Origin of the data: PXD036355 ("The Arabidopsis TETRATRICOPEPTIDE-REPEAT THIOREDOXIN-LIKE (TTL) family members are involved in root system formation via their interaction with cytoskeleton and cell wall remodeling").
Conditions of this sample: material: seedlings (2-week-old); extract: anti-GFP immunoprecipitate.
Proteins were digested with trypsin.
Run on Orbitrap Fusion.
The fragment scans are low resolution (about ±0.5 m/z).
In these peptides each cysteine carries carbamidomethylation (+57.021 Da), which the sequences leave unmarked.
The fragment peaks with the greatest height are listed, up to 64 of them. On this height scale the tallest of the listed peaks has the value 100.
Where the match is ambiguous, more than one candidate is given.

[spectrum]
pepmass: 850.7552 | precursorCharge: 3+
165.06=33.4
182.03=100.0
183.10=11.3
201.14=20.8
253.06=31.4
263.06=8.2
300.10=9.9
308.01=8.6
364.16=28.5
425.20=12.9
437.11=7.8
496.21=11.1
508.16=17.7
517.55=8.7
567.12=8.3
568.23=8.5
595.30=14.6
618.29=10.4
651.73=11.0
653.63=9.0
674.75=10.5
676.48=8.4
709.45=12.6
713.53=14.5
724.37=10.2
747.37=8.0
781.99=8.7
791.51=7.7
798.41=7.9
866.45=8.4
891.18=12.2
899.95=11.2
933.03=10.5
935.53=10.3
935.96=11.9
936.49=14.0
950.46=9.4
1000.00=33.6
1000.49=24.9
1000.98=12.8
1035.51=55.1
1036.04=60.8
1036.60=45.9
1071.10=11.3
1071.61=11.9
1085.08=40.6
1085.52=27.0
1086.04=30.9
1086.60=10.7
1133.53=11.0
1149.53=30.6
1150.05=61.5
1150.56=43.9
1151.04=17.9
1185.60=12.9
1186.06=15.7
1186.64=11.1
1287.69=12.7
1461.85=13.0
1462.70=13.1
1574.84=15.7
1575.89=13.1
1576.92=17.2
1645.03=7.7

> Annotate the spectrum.
y1 182.03; y2 253.06; b3 308.01; b4 437.11; b5 508.16; b11++ 618.29; b12++ 674.75; b13 1461.85; b14 1574.84; b16++ 899.95; b17++ 935.96; b18++ 1000.00; b19++ 1035.51; b20++ 1085.08; b21++ 1150.05; y3-H2O 364.16; b15-NH3 1645.03; b16-H2O++ 891.18; b13 isotope 1462.70; b14 isotope 1575.89

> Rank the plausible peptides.
SGYEAYLVTHNLLISHAEAVEAY, 0.99